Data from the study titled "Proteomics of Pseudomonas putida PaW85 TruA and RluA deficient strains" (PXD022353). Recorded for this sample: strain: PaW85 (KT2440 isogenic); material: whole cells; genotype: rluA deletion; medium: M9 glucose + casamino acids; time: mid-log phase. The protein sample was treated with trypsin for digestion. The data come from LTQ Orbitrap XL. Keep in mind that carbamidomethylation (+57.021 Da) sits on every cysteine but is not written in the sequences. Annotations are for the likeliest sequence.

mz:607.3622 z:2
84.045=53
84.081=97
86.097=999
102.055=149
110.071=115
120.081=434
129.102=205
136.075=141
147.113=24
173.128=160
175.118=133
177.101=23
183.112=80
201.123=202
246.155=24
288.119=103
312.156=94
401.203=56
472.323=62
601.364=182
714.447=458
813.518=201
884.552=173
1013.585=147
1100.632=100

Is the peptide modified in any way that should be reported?
No, there is none to report.

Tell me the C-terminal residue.
R, that is, arginine.

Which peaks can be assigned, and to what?
y1 at 175.118, y2 at 246.155, y4 at 472.323, y5 at 601.364, y6 at 714.447, y7 at 813.518, y8 at 884.552, y9 at 1013.585, y10 at 1100.632, b2 at 201.123, b4 at 401.203, b2-H2O at 183.112, b3-H2O at 312.156, a2 at 173.128, internal-SEA at 288.119, imm E-H2O at 84.045, imm L/I at 86.097, imm E at 102.055

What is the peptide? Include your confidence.
LSEAVLELLAR
Chance of being right: 99%
Could also be: n/a

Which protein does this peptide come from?
Hydrolase (PP_1979, Q88LF4), residues 258 to 268.